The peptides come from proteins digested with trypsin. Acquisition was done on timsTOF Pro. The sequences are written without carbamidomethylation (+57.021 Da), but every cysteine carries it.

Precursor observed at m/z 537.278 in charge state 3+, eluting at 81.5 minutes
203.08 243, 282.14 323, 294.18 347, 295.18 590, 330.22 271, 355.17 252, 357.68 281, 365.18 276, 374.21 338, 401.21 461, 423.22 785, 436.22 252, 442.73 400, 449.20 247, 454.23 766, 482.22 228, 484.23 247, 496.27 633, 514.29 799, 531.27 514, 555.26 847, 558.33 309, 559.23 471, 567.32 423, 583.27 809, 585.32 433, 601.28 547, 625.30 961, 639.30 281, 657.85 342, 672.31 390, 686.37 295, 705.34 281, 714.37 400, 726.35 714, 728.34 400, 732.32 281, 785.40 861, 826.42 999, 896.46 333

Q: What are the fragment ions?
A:
203.08  int(AM)
294.18  y2
355.17  y6-NH3++
401.21  b4
423.22  y3
496.27  b5-H2O
514.29  b5
531.27  parent-H2O+++
567.32  b6-H2O
585.32  b6
625.30  y5
686.37  a7
714.37  b7
726.35  y6
785.40  b8
896.46  y8

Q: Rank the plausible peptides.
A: TADLIAEAVTAMEFK
Estimated confidence: confident, 99%

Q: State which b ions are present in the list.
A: b4, b5, b6, b7 and b8.